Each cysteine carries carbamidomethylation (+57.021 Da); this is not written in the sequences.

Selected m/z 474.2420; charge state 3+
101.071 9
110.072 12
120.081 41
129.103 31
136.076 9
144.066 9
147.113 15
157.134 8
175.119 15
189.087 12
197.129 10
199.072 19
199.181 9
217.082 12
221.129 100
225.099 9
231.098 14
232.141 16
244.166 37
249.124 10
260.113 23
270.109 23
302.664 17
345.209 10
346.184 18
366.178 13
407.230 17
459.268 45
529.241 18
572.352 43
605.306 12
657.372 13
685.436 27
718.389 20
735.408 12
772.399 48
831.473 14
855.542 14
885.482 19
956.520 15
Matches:
#1 TFDTAIN[Deamidated]HLYPK: 0.99
Monoisotopic mass: 1419.7034 Da | Precursor mass error: +0.5 ppm | Matched intensity: 54% | Bonds covered: 8 of 11 | Observed mass: 1419.704 Da | Stretches of unproven order: T1-F2, D3-T4, H8-L9
What each peak is: 110.07 immonium H; 120.08 immonium F; 129.10 y1-18; 136.08 immonium Y; 147.11 y1; 189.09 internal DT-28; 199.07 internal DT-18; 217.08 internal DT; 221.13 a2; 244.17 y2; 249.12 b2; 366.18 internal IN[Deamidated]H; 407.23 y3; 529.24 internal N[Deamidated]HLY; 657.37 y5; 772.40 y6; 885.48 y7; 956.52 y8

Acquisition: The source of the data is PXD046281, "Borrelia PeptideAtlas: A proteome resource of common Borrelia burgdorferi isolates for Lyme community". The sample was sourced from Borreliella burgdorferi. Recorded for this sample: run type: fraction series; strain: B31-5A4; extract: total proteome, high pH reversed-phase fractionation; fraction: fraction 1.